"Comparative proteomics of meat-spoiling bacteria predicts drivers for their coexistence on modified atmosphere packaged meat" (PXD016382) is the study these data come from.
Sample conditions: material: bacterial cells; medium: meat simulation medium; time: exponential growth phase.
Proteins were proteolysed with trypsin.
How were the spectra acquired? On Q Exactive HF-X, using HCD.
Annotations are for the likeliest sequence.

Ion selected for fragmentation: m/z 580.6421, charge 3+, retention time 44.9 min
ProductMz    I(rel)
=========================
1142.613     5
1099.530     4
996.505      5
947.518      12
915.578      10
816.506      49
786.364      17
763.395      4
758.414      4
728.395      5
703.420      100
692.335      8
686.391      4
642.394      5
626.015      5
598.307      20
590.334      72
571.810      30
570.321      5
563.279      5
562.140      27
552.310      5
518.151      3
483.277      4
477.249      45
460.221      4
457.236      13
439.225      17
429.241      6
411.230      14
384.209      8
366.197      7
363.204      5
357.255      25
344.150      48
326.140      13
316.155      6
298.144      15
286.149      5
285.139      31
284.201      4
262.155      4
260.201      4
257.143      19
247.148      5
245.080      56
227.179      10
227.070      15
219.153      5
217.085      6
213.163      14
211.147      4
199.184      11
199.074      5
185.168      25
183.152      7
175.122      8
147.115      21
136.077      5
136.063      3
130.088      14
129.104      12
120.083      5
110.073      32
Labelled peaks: 110.073 imm H; 120.083 imm F; 129.104 y1-18; 130.088 y1-17; 147.115 y1; 257.143 a2; 260.201 y2; 285.139 b2; 357.255 y3; 366.197 b3-18; 384.209 b3; 411.230 internal-VVDP; 483.277 b4; 571.810 y10^2; 598.307 b5; 692.335 b12^2; 728.395 y13^2; 1142.613 y10
Top hit: HFVVDPGSSWRDPIK (99%)
Modified residues: none
Intensity explained: 28%
Neutral mass: 1738.904 Da
Order not shown by the fragments: H1-F2, P6-D12
Likely interfering peptide: EDVILINTSR, 2+, precursor 580.33. Ions: 175.122 y1; 245.080 b2; 262.155 y2; 344.150 b3; 363.204 y3; 457.236 b4; 477.249 y4; 570.321 b5; 590.334 y5; 703.420 y6; 816.506 y7; 915.578 y8